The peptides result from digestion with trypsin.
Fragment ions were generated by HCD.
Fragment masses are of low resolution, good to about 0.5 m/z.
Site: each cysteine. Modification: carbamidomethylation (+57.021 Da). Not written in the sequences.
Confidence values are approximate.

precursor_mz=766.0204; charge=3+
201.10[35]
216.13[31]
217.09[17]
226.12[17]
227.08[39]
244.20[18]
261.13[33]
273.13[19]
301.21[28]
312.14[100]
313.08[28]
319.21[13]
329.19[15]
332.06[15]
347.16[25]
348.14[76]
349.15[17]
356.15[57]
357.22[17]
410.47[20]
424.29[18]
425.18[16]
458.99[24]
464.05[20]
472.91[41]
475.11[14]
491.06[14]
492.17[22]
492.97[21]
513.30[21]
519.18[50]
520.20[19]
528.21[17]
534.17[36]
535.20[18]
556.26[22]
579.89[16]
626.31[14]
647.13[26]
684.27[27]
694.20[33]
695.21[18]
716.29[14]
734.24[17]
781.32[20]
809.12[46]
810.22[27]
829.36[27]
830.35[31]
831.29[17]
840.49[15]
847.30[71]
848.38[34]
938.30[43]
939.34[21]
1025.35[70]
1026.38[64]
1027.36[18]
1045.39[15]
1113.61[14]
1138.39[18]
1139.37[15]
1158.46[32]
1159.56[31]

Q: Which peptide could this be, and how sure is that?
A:
1) ISKPEEYPVDLSEDCWSNK	very strong

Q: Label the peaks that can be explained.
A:
b3-NH3 312.14
y3 348.14
b7 847.30
y8 1025.35
y6 809.12
y7 938.30
b8²⁺ 472.91
y4 534.17
b2 201.10
b7 iso1 848.38
y2 261.13
y5 694.20
b10 1158.46
b7-NH3 830.35
a3 301.21
b7-H2O 829.36
y6 iso1 810.22
b6 684.27
y8²⁺ or b9-H2O²⁺ 513.30
y7 iso1 939.34
y9 1138.39
b7²⁺ 424.29
y5 iso1 695.21
b7-NH3 iso1 831.29
b10²⁺ 579.89
b3 329.19
y9 iso1 1139.37

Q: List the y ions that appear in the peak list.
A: y2, y3, y4, y5, y6, y7, y8 and y9.

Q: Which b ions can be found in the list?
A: b2, b3, b6, b7, b8 and b10.

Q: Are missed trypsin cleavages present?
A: Missed sites: 0.

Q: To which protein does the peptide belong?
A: Nicotinate phosphoribosyltransferase (pncB, O32090), residues 454 to 472.